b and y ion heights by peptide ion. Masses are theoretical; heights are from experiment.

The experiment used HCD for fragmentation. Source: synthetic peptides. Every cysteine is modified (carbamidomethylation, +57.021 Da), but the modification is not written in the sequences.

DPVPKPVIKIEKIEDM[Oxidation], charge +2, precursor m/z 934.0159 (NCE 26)
<peaks>
166.053: 0.020 <y1>,
213.087: 0.044 <b2>,
312.155: 0.055 <b3>,
409.208: 0.013 <b4>,
410.123: 0.023 <y3>,
523.207: 0.018 <y4>,
651.302: 0.014 <y5>,
665.868: 0.100 <y11²⁺>,
672.916: 0.016 <b12²⁺>,
729.458: 0.075 <b13²⁺>,
778.442: 0.562 <y13²⁺>,
780.344: 0.018 <y6>,
793.979: 0.152 <b14²⁺>,
827.976: 0.079 <y14²⁺>,
851.493: 0.184 <b15²⁺>,
876.502: 1.000 <y15²⁺>,
1021.523: 0.018 <y8>,
1134.608: 0.021 <y9>,
1330.729: 0.077 <y11>
</peaks>

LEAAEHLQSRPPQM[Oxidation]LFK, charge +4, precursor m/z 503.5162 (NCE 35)
<peaks>
147.113: 0.630 <y1>,
204.136: 0.071 <y3²⁺>,
243.134: 0.569 <b2>,
294.181: 0.318 <y2>,
385.208: 0.069 <b4>,
438.736: 0.099 <y7²⁺>,
499.938: 0.369 <y12³⁺>,
516.787: 0.054 <y8²⁺>,
542.952: 0.137 <y13³⁺>,
560.303: 0.172 <y9²⁺>,
566.631: 0.252 <y14³⁺>,
568.296: 0.045 <b10²⁺>,
590.310: 1.000 <y15³⁺>,
616.823: 0.039 <b11²⁺>,
622.317: 0.113 <b16³⁺>,
624.332: 0.365 <y10²⁺>,
633.324: 0.360 <y16³⁺>,
651.310: 0.074 <b6>,
680.874: 0.458 <y11²⁺>,
749.403: 0.294 <y12²⁺>,
779.412: 0.074 <y6>,
802.896: 0.072 <b14²⁺>,
813.925: 0.095 <y13²⁺>,
849.443: 0.101 <y14²⁺>,
876.465: 0.113 <y7>
</peaks>

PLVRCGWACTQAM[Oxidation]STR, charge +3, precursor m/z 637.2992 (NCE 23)
<peaks>
175.119: 0.072 <y1>,
211.144: 0.284 <b2>,
276.167: 0.055 <y2>,
291.139: 0.083 <y5²⁺>,
310.213: 0.075 <b3>,
355.169: 0.106 <y6²⁺>,
363.199: 0.168 <y3>,
405.692: 0.273 <y7²⁺>,
435.226: 0.367 <b7²⁺>,
466.314: 0.065 <b4>,
470.745: 0.646 <b8²⁺>,
485.708: 0.523 <y8²⁺>,
510.234: 0.342 <y4>,
521.226: 0.146 <y9²⁺>,
550.760: 0.814 <b9²⁺>,
581.271: 0.862 <y5>,
601.284: 1.000 <b10²⁺>,
614.266: 0.106 <y10²⁺>,
665.313: 0.649 <b11²⁺>,
683.366: 0.085 <b6>,
700.832: 0.271 <b12²⁺>,
709.330: 0.639 <y6>,
774.349: 0.144 <b13²⁺>,
800.843: 0.145 <y13²⁺>,
810.377: 0.784 <y7>,
817.865: 0.066 <b14²⁺>,
850.377: 0.706 <y14²⁺>,
869.445: 0.258 <b7>,
906.919: 0.250 <y15²⁺>,
940.482: 0.417 <b8>,
970.408: 0.514 <y8>,
1041.445: 0.146 <y9>,
1100.513: 0.164 <b9>
</peaks>

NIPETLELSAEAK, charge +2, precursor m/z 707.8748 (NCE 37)
<peaks>
147.113: 0.475 <y1>,
218.150: 0.602 <y2>,
228.134: 0.328 <b2>,
325.187: 0.045 <b3>,
347.193: 0.194 <y3>,
418.230: 0.377 <y4>,
505.262: 0.699 <y5>,
594.311: 0.262 <y11²⁺>,
618.346: 0.645 <y6>,
747.388: 0.676 <y7>,
860.472: 0.439 <y8>,
961.520: 1.000 <y9>,
1090.563: 0.506 <y10>,
1187.615: 0.887 <y11>
</peaks>